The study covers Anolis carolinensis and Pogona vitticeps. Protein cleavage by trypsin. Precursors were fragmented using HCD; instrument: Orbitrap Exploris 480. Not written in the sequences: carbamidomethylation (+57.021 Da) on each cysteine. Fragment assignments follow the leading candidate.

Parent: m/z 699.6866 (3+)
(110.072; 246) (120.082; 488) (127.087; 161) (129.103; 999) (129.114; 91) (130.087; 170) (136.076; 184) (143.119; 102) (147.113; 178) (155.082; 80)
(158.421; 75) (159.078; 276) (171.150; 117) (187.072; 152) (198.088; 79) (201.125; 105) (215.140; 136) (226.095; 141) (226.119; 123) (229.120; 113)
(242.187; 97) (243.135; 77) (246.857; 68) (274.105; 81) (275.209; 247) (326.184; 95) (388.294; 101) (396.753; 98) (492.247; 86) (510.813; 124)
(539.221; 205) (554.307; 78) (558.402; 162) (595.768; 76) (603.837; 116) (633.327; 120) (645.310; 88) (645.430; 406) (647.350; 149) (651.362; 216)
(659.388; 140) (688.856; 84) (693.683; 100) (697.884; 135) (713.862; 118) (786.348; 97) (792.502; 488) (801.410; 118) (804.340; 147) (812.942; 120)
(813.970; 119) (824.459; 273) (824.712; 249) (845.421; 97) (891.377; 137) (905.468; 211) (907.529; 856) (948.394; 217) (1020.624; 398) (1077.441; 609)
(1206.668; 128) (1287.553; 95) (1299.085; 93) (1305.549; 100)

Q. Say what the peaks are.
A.
* 129.103 = y1-18
* 907.529 = y8
* 1077.441 = b11
* 792.502 = y7
* 120.082 = immonium F
* 645.430 = y6
* 1020.624 = y9
* 159.078 = b2
* 275.209 = y2
* 948.394 = b10
* 905.468 = y17(2+)
* 539.221 = b11(2+)
* 147.113 = y1
* 130.087 = y1-17
* 558.402 = y5
* 187.072 = GE internal
* 647.350 = y12(2+)
* 804.340 = b8
* 891.377 = b9
* 215.140 = EL-28 internal
* 697.884 = y13(2+)
* 1206.668 = y11
* 510.813 = y9(2+)
* 603.837 = y11(2+)
* 229.120 = LD internal
* 201.125 = LD-28 internal
* 388.294 = y3
* 693.683 = parent-18(3+)
* 1305.549 = b13
* 396.753 = y7(2+)
* 242.187 = LK internal
* 1287.553 = b13-18
* 274.105 = SGE internal
* 243.135 = EL internal
* 595.768 = b12(2+)

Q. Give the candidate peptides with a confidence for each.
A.
- TGEGKDDTSGELDFSGLLKK, confident

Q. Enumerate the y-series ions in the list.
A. y1, y2, y3, y5, y6, y7, y8, y9, y11, y12, y13 and y17.